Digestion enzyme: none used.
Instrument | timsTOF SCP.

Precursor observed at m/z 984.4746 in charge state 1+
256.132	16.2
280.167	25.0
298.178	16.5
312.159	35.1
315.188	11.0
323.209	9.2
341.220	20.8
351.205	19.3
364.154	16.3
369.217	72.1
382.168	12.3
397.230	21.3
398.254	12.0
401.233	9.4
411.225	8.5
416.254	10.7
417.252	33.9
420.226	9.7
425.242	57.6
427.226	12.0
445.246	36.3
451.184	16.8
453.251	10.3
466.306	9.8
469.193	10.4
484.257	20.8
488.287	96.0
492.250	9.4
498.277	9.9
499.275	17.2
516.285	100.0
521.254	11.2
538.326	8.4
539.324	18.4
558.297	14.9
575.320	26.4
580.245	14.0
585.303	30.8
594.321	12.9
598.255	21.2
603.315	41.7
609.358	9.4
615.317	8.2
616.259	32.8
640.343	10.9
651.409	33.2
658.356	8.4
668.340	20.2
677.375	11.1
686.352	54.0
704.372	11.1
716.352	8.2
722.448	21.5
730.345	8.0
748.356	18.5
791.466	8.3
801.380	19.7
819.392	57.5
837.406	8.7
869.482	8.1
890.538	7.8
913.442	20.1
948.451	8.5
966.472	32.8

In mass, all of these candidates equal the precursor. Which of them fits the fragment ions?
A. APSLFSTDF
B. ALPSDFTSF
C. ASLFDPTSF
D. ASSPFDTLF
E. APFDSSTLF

The peptide is APSLFSTDF (A).

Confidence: 0.99
What each peak is:
b5	516.285
a5	488.287
b4	369.217
b8	819.392
b7-18	686.352
b6	603.315
int PSLF	445.246
y5	616.259
prec-18	966.472
b6-18	585.303
a6	575.320
int PSL-18	280.167
y5-18	598.255
a4	341.220
y8	913.442
b8-18	801.380
b4-18	351.205
y4-18	451.184
int PSL	298.178
y3-18	364.154
b3	256.132
y3	382.168
b7	704.372
y4	469.193
b5-18	498.277